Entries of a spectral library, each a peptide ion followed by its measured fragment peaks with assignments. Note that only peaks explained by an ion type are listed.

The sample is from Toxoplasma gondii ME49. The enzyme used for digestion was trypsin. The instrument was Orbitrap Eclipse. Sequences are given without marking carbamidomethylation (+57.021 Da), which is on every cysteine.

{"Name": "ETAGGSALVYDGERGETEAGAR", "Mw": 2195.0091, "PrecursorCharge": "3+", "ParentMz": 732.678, "mass_to_charge": [129.066,136.076,175.119,203.102,213.087,231.098,284.124,341.146,374.214,398.167,485.204,566.772,604.312,624.290,705.819,755.352,790.371,811.895,812.397,847.411,847.915,890.928,919.440,938.941,947.951,948.452,974.954,983.469,983.971,1115.502], "abundance": [4,5,10,13,22,10,11,10,12,10,6,81,11,12,56,71,6,67,83,50,65,38,35,8,70,100,6,71,97,7], "ann": ["int(AG)","Y immonium","y1+","a2+","b2-H2O+","b2+","b3-H2O+","b4-H2O+","y4+","b5-H2O+","b6-H2O+","y11++","y6+","y12++","y13++","y14++","y8+","y15++","y15++ isotope","y16++","y16++ isotope","y17++","y18++","y19-H2O++","y19++","y19++ isotope","y20-NH3++","y20++","y20++ isotope","y11-NH3+"]}
Assignment confidence: 99%

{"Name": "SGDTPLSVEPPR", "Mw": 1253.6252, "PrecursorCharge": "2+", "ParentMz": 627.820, "mass_to_charge": [145.060,175.119,183.149,189.087,211.144,217.081,260.087,272.171,274.103,298.177,343.126,352.197,361.136,369.224,438.749,440.177,447.755,498.272,546.789,553.261,597.333,618.809,684.368,797.452,868.401,894.504,995.559], "abundance": [7,6,9,3,8,8,18,2,3,4,5,5,13,43,5,2,25,18,3,4,12,3,54,21,3,100,5], "ann": ["b2+","y1+","int(PL-CO)","int(DT-CO)","int(PL)","int(DT)","b3+","y2+","int(GDT)","int(PLS)","b4-H2O+","y3-NH3+","b4+","y3+","y8-H2O++","b5-H2O+","y8++","y4+","y10-H2O++","b6-H2O+","y5+","p-H2O++","y6+","y7+","b9-H2O+","y8+","y9+"]}
Assignment confidence: 99%

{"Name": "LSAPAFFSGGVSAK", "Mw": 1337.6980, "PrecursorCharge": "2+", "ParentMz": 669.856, "mass_to_charge": [120.080,129.102,141.102,147.112,169.097,173.128,183.112,201.123,218.150,240.134,254.150,305.182,316.166,461.275,518.293,534.280,569.803,605.325,752.394,899.462,970.499,1067.552,1138.592,1225.618], "abundance": [15,7,25,6,48,10,41,14,6,8,27,13,18,6,18,72,9,49,72,100,67,85,15,14], "ann": ["F immonium","y1-H2O+","int(AP-CO)","y1+","int(AP)","a2+","b2-H2O+","b2+","y2+","int(APA)","b3-H2O+","y3+","int(PAF)","y5+","y6+","y11++","y12++","y7+","y8+","y9+","y10+","y11+","y12+","y13+"]}
Assignment confidence: 99%

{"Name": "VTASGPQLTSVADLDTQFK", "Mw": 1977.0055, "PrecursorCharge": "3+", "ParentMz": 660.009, "mass_to_charge": [129.101,147.112,159.112,173.128,183.112,187.108,201.123,226.118,230.112,254.150,283.140,294.181,339.201,345.142,370.170,405.215,415.180,422.239,440.253,523.287,620.306,623.312,638.315,641.325,736.399,751.399,754.413,849.405,866.425,924.478,937.463,942.484,1036.529,1123.565,1224.610,1319.694,1337.689], "abundance": [5,6,12,27,13,9,39,17,6,14,9,19,6,6,6,11,5,12,5,34,4,7,32,33,8,34,13,5,64,17,100,4,22,33,17,5,6], "ann": ["y1-H2O+","y1+","int(SV-CO)","a2+","b2-H2O+","int(SV)","b2+","int(PQ)","int(TQ)","b3-H2O+","int(GPQ)","y2+","int(PQL)","int(DTQ)","int(SGPQ)","y3-NH3+","int(ADLD)","y3+","int(PQLT)","y4+","y5-H2O+","b7-H2O+","y5+","b7+","b8-H2O+","y6+","b8+","y7-NH3+","y7+","b10-H2O+","y8+","b10+","y9+","y10+","y11+","y12-H2O+","y12+"]}
Assignment confidence: 99%